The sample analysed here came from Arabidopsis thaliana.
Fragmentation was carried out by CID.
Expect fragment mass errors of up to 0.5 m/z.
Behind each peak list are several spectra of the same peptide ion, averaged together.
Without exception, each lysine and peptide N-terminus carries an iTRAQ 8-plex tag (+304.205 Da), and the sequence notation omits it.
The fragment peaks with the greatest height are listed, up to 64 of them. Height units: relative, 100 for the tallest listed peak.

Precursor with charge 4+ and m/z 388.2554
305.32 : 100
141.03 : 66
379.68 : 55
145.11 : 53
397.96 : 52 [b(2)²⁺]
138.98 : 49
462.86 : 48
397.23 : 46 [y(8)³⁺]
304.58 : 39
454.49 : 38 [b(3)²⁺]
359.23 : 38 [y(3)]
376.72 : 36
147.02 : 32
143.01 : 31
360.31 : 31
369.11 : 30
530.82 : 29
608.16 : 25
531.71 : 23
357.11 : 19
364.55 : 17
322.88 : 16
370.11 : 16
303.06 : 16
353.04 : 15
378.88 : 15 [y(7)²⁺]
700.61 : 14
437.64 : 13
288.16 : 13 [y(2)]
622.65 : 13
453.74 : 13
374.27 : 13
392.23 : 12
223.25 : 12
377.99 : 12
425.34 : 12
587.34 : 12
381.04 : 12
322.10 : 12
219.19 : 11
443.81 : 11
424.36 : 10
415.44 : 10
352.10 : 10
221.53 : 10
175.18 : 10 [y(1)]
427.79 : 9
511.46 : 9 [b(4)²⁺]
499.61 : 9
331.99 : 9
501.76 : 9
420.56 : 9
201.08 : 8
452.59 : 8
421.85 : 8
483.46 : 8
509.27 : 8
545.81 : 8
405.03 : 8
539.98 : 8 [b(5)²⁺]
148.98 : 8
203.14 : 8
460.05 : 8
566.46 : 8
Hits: {"GKLNGIALR": "very strong"}
Molecular formula: C55[13C]14H124N20[15N]2O17
Calculated mass: 1548.9925 Da
Cleavages seen: 8 of 8
Order not shown by the fragments: none